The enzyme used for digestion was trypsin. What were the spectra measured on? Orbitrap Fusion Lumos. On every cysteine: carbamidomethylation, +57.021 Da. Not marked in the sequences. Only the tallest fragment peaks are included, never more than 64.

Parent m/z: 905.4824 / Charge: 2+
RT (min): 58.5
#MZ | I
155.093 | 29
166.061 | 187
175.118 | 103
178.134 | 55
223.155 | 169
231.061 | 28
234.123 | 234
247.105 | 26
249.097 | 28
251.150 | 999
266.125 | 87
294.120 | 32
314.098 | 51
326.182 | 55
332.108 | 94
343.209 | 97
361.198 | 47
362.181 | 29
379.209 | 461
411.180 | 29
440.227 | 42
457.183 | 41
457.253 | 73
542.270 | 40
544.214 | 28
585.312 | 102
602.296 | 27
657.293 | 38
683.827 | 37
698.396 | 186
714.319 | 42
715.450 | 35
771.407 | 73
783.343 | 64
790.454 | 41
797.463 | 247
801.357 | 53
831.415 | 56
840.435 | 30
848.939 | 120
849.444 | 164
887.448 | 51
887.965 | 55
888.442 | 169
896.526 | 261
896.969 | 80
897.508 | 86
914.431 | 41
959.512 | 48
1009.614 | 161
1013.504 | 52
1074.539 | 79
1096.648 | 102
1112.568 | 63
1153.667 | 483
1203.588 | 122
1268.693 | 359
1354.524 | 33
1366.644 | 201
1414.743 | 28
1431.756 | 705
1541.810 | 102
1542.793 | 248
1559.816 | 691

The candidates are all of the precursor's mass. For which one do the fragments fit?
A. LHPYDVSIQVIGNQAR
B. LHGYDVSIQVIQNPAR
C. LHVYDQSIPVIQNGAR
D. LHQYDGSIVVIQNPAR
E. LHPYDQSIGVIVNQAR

Selected: D, LHQYDGSIVVIQNPAR.

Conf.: confident
Matched peaks: y(1) at 175.118, a(2) at 223.155, b(2) at 251.150, int HQ at 266.125, y(3)-NH3 at 326.182, y(3) at 343.209, b(3)-H2O at 361.198, b(3)-NH3 at 362.181, b(3) at 379.209, y(4)-NH3 at 440.227, y(4) at 457.253, b(4) at 542.270, int HQYD at 544.214, y(5) at 585.312, b(5) at 657.293, y(6) at 698.396, b(6) at 714.319, y(14)-H2O^2 at 771.407, b(7)-H2O at 783.343, y(7) at 797.463, b(7) at 801.357, y(15)-NH3^2 at 840.435, y(15)^2 at 848.939, y(15)^2 iso1 at 849.444, y(8) at 896.526, p-NH3^2 at 896.969, b(8) at 914.431, y(9) at 1009.614, b(9) at 1013.504, y(10) at 1096.648, b(10) at 1112.568, y(11) at 1153.667, y(12) at 1268.693, y(13)-NH3 at 1414.743, y(13) at 1431.756, y(14)-H2O at 1541.810, y(14)-NH3 at 1542.793, y(14) at 1559.816
Another precursor seems to contribute: DDTIYEDEDVKEAIR (2+), giving b(2) at 231.061, b(3) at 332.108, y(6) at 715.450, y(8) at 959.512, y(9) at 1074.539, y(10) at 1203.588, y(11) at 1366.644